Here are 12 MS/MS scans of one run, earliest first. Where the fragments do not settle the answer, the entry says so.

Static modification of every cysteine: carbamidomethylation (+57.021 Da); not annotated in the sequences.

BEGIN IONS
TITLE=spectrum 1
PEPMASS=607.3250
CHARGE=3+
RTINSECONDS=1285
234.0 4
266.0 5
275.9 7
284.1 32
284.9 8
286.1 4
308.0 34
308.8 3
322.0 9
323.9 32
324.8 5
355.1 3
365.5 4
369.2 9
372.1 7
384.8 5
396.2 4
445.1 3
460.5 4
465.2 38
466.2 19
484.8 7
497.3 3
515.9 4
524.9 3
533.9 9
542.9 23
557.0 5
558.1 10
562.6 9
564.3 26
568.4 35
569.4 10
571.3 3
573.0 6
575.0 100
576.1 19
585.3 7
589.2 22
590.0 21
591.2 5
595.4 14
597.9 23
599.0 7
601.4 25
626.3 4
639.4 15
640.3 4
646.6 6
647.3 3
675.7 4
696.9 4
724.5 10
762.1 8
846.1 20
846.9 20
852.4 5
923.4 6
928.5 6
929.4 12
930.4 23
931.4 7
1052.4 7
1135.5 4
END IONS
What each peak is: 372.1 is y4 | 465.2 is y14+++ | 564.3 is y17+++ | 568.4 is y6 | 569.4 is y6 isotope | 601.4 is precursor-H2O+++ | 626.3 is b12++ | 639.4 is y7 | 640.3 is y7 isotope | 724.5 is b14++ | 762.1 is y15++ | 846.1 is y17++ | 852.4 is b8 | 923.4 is b9 | 1052.4 is b10 | 1135.5 is y12
Match: KPAEEEPAAEKAPVPAGK via the M+1 peak
ID confidence: 99%

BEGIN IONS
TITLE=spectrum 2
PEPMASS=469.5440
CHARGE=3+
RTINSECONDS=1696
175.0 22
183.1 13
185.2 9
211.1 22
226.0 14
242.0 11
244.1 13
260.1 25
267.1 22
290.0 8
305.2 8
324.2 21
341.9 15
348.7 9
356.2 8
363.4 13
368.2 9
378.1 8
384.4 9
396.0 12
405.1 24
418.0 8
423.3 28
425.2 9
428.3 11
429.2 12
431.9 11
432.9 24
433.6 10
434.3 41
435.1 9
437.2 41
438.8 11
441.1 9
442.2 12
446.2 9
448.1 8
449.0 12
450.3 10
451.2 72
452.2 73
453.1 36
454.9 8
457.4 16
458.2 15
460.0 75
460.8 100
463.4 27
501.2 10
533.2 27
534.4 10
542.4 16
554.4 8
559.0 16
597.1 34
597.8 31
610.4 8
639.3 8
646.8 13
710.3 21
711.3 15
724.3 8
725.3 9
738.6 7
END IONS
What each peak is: 175.0 is y1 | 290.0 is y2 | 384.4 is y6++ | 405.1 is y3 | 432.9 is y7++ | 437.2 is b8++ | 463.4 is precursor-H2O+++ | 501.2 is b9++ | 533.2 is y4 | 559.0 is b10++ | 639.3 is y10++ or b6 | 710.3 is b7
Match: AGFHEPAYQDDR via the M+1 peak
ID confidence: 99%

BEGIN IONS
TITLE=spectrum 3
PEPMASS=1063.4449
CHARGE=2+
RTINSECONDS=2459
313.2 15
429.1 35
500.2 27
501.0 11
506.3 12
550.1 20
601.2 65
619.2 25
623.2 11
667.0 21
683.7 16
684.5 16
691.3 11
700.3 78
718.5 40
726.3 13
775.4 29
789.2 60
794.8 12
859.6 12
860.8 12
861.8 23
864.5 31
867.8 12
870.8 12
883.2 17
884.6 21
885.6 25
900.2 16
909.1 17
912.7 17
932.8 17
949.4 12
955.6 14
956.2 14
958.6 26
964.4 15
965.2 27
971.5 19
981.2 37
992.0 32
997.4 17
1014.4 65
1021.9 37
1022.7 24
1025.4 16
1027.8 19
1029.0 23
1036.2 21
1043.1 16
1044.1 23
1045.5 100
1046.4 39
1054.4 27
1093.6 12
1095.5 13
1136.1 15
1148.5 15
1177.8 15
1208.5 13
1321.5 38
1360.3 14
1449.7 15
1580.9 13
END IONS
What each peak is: 429.1 is b4-H2O | 623.2 is y6 | 900.2 is y9 | 949.4 is b9 | 997.4 is y11-NH3 | 1014.4 is y11 | 1054.4 is precursor-H2O++ | 1095.5 is b10-NH3 | 1208.5 is b12-H2O | 1321.5 is y14 | 1449.7 is y15
Match: PYGEETQGSYGGGYGGGNYGR
ID confidence: 90%

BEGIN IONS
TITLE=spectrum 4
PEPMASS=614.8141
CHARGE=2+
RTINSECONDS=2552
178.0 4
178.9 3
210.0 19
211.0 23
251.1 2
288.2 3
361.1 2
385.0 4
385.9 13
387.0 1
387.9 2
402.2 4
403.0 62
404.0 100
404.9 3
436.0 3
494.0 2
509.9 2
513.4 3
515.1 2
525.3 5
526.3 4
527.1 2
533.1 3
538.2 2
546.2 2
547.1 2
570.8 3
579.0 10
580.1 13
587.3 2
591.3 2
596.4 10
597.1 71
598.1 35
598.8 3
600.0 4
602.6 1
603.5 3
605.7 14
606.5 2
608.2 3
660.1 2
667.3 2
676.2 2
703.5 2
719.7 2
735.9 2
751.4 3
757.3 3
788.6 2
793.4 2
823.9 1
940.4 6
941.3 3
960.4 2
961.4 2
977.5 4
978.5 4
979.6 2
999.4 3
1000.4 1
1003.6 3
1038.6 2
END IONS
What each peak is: 251.1 is b2 | 288.2 is y2 | 940.4 is b8 | 941.3 is b8 isotope | 960.4 is y8-NH3 | 977.5 is y8
Match: HIQLSMDDIR via the M+1 peak
ID confidence: 95%

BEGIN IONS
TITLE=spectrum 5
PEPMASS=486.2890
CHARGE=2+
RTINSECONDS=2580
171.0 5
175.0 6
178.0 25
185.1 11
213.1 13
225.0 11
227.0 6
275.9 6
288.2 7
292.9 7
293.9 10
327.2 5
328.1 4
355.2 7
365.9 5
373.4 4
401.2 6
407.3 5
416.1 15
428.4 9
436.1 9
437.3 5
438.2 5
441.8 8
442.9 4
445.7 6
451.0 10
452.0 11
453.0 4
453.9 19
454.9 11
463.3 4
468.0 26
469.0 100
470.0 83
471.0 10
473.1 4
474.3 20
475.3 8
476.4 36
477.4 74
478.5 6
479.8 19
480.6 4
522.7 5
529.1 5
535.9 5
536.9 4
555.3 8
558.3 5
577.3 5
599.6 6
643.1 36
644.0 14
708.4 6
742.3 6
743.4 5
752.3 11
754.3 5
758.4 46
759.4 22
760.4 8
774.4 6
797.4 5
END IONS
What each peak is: 175.0 is y1 | 185.1 is a2 | 213.1 is b2 | 288.2 is y2 | 416.1 is y3 | 476.4 is precursor-H2O++ | 555.3 is b5 | 643.1 is y5 | 644.0 is y5 isotope | 758.4 is y6 | 759.4 is y6 isotope
Match: VLDNLQLR via the M+1 peak
ID confidence: 50%
Competing matches: VLDNLQIR via the M+1 peak (50%)
The sequence fits with Ile and with Leu.

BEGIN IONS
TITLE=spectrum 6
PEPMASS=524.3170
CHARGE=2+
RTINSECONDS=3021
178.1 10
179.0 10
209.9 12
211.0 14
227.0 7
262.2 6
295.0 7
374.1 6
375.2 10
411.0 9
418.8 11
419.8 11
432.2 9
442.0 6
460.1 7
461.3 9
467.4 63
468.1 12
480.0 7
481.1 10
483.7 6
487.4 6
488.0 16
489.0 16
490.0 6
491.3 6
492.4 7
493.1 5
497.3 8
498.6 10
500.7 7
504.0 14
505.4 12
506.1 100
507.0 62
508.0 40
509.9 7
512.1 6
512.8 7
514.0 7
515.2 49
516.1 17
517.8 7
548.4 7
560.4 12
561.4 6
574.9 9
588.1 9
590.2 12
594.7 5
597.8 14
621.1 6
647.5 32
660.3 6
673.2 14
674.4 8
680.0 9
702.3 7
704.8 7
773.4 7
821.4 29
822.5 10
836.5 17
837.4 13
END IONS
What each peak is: 211.0 is b2 | 374.1 is b3 | 418.8 is y7++ | 432.2 is y4 | 467.4 is y8++ | 515.2 is precursor-H2O++ | 560.4 is y5 | 561.4 is y5 isotope | 673.2 is y6 | 702.3 is b6 | 773.4 is a7 | 836.5 is y7
Match: LPYLQSVVK via the M+1 peak
ID confidence: 99%

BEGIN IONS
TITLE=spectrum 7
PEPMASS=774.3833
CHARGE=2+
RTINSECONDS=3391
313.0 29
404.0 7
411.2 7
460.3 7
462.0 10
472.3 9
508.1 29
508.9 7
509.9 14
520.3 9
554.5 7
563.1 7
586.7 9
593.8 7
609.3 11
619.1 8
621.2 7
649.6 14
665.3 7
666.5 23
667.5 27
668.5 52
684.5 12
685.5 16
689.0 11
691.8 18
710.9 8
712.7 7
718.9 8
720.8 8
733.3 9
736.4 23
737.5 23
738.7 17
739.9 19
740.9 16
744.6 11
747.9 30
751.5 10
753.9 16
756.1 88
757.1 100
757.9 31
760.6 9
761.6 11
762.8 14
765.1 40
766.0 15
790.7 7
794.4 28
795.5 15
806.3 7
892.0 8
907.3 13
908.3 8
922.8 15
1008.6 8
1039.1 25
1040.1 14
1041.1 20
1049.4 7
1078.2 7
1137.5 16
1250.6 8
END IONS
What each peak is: 411.2 is b4 | 668.5 is b6 | 1137.5 is y10 | 1250.6 is y11
Match: SPLLEQDMLTDASK
ID confidence: 45%

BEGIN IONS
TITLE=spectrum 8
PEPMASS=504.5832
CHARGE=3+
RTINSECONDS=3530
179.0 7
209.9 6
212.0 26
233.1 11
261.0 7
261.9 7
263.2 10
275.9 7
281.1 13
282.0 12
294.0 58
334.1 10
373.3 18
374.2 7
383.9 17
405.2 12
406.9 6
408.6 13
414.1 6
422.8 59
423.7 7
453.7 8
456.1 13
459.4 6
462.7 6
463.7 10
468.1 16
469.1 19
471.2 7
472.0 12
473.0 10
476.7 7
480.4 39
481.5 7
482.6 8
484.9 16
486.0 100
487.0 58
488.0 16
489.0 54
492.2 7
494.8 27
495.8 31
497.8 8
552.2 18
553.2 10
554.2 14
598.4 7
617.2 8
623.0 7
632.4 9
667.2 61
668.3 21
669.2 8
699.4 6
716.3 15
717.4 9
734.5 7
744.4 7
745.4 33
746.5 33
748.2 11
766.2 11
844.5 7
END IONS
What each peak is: 334.1 is y5++ | 373.3 is b7++ | 383.9 is y6++ | 405.2 is y3 | 422.8 is b8++ | 480.4 is b9++ | 552.2 is y4 | 554.2 is b10++ | 598.4 is b6 | 667.2 is y5 | 668.3 is y5 isotope | 745.4 is b7 | 766.2 is y6 | 844.5 is b8
Match: KPPGFAFVDFDDR via the M+1 peak
ID confidence: 99%

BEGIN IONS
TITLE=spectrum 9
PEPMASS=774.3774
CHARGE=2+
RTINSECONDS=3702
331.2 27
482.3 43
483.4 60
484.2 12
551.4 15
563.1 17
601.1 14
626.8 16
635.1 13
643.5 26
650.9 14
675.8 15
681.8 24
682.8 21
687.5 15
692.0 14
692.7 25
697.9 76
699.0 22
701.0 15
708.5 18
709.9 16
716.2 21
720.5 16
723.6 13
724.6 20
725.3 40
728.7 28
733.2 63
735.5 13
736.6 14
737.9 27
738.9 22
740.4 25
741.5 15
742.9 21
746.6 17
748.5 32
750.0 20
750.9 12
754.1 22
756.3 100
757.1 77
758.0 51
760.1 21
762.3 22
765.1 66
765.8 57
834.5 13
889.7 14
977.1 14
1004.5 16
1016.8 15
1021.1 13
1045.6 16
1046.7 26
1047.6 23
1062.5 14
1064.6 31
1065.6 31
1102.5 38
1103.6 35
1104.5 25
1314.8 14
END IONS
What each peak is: no ion series assigned
Match: no confident match

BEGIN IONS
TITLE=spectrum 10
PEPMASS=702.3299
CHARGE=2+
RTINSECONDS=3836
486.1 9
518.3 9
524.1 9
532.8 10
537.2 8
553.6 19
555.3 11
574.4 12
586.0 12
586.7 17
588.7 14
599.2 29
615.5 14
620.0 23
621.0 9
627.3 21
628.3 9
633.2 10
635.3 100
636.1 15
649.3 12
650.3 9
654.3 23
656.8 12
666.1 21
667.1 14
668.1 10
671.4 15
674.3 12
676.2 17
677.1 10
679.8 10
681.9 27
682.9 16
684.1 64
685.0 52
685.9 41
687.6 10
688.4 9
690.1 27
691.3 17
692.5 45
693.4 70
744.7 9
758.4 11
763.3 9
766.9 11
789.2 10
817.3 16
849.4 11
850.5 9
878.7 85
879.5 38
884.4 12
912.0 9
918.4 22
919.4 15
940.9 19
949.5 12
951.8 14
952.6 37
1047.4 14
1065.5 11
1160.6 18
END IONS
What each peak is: 486.1 is b4 | 537.2 is y4-H2O | 555.3 is y4 | 654.3 is y5 | 693.4 is precursor-H2O++ | 817.3 is y6 | 849.4 is b7 | 918.4 is y7 | 919.4 is y7 isotope | 1047.4 is y8 | 1160.6 is y9
Match: N[+0.9840]QLETYVYNMK
ID confidence: 35%
Competing matches: NQ[+0.9840]LETYVYNMK (25%)
Localization is not certain.

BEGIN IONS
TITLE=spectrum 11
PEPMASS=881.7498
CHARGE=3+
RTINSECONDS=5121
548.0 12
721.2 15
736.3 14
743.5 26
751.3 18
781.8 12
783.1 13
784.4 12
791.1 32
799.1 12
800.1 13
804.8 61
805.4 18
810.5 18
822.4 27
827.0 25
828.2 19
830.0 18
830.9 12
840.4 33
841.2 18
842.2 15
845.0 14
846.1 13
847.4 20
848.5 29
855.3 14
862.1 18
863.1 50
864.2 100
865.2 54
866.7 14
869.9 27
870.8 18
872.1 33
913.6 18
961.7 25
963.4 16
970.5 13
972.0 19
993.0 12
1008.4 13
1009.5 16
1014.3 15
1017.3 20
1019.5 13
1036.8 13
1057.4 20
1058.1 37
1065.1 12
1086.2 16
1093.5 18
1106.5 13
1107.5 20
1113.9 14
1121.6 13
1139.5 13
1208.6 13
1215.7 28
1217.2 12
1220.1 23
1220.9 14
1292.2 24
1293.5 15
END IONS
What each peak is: 721.2 is y7 | 805.4 is y8-NH3 | 822.4 is y8 | 961.7 is b16++ | 1008.4 is y9 | 1036.8 is y18++ | 1093.5 is y19++ | 1139.5 is y10 | 1215.7 is y21++ | 1220.1 is b21++
Match: LVPFNPEYLDESVMWTESSDVGK via the M+1 peak
ID confidence: 85%

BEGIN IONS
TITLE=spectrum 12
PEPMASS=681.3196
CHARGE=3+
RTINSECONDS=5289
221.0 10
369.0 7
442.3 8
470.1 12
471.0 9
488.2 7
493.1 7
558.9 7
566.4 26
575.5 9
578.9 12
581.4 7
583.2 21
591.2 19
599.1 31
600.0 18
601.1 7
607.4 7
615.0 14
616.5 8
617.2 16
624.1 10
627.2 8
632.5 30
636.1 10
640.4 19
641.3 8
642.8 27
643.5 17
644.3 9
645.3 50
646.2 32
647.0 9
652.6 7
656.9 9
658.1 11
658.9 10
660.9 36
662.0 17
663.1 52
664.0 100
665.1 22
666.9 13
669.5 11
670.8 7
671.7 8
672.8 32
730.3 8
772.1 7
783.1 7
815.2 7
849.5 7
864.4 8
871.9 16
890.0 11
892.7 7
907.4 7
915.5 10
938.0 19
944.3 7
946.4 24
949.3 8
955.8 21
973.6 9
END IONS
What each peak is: 591.2 is y5 | 632.5 is b11++ | 666.9 is b12-H2O++ | 783.1 is b14++ | 864.4 is b7 | 890.0 is b16++ | 946.4 is b17-H2O++ | 949.3 is y9 | 955.8 is b17++
Match: TYPEEMIQTGISTIDVMN
ID confidence: 55%

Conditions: Digestion of the proteins employed trypsin. The technique used to fragment the peptides was CID. Fragment tolerance: 0.5 m/z.